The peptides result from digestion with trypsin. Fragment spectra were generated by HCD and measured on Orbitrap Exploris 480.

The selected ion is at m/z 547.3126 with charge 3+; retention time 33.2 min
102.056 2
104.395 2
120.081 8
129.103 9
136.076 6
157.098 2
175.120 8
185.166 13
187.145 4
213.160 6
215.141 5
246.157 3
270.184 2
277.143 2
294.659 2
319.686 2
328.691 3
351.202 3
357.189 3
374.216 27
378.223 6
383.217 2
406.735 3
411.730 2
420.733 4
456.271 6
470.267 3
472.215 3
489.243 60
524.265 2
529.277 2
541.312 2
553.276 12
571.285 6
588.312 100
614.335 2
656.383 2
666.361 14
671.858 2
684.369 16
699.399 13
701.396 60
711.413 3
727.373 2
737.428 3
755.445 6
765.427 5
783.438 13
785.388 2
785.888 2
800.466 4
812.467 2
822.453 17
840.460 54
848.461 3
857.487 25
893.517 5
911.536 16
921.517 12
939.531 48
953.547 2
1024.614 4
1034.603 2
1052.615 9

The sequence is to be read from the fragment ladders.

Precursor (3+) at m/z 547.3126: neutral mass 1638.916 Da.

For the y series, read from the C-terminus and start from water plus a proton (19.018):
y1 175.120: +156.102 = R
y2 246.157: +71.037 = A
y3 374.216: +128.059 = Q
y4 489.243: +115.027 = D
y5 588.312: +99.069 = V
y6 701.396: +113.084 = L/I
y7 800.466: +99.070 = V
y8 857.487: +57.021 = G
What remains between the final y ion and the whole peptide (MH+)? 782.44 = an unresolved gap

Beginning at a proton (1.007), read the b ions from the N-terminus:
b? 571.285: +570.278 = an unresolved gap
b? 684.369: +113.084 = L/I
b? 783.438: +99.069 = V
b? 840.460: +57.022 = G
b? 939.531: +99.071 = V
b? 1052.615: +113.084 = L/I

These singly charged ions give only part of the sequence: [570.278]LVGVLVDQAR. Mass does not tell L from I, so L stands for either.

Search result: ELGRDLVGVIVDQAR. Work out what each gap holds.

570.278: ELGRD, 570.276 by calculation
Its calculated mass is 1638.905 Da, and the precursor gives 1638.916.

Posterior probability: 0.99
Peak identities:
  102.056 a1
  129.103 int VG-CO
  157.098 int VG
  175.120 y1
  185.166 int LV-CO
  213.160 int LV
  215.141 a2
  246.157 y2
  270.184 int LVG
  277.143 b5-H2O^2+
  294.659 y5^2+
  351.202 y6^2+
  357.189 y3-NH3
  374.216 y3
  383.217 b7-H2O^2+
  411.730 b8-H2O^2+
  420.733 b8^2+
  470.267 b9^2+
  472.215 y4-NH3
  489.243 y4
  541.312 precursor-H2O^3+
  553.276 b5-H2O
  571.285 b5
  588.312 y5
  666.361 b6-H2O
  684.369 b6
  699.399 y13^2+
  701.396 y6
  755.445 a7
  765.427 b7-H2O
  783.438 b7
  800.466 y7
  812.467 a8
  822.453 b8-H2O
  840.460 b8
  857.487 y8
  911.536 a9
  921.517 b9-H2O
  939.531 b9
  1024.614 a10
  1034.603 b10-H2O
  1052.615 b10